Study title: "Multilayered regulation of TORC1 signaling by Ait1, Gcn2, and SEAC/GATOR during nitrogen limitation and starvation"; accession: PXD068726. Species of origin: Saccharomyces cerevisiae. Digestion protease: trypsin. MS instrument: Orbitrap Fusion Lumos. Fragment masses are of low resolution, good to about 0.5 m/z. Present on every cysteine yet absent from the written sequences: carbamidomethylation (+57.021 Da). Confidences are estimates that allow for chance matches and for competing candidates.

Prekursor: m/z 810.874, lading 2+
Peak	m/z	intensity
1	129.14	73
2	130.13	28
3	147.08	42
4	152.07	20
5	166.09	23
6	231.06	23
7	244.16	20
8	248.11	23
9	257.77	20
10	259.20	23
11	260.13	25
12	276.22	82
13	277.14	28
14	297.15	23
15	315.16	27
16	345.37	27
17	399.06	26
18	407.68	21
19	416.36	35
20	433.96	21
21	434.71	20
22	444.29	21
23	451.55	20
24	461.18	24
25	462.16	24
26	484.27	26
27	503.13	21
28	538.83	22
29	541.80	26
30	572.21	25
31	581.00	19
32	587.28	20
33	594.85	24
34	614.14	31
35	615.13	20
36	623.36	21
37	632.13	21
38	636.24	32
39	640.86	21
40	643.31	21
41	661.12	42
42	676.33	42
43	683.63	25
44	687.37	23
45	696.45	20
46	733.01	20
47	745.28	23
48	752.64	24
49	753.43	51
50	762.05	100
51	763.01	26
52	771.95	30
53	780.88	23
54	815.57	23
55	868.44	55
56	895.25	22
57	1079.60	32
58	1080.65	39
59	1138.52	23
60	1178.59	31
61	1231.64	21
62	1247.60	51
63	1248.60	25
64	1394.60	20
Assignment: KFS(ph)VSSNDSQNSLK, fair / KFSVS(ph)SNDSQNSLK, speculative / KFSVSS(ph)NDSQNSLK, speculative
Organism: Saccharomyces cerevisiae
Matched peaks for the leading candidate: 147.08 = y1 +K; 260.13 = y2 +L; 461.18 = y4 +NS; 676.33 = y6 +SQ; 1079.60 = y10; 1178.59 = y11 +V; 276.22 = b2 +KF; 129.14 = y1-18; 1247.60 = y12-98; 1394.60 = y13-98; 259.20 = b2-17; 248.11 = a2; 444.29 = b4-98 or y4-17; 581.00 = y11-18(2+) or b10(2+); 762.05 = parent-98(2+); 1248.60 = y12-98 iso1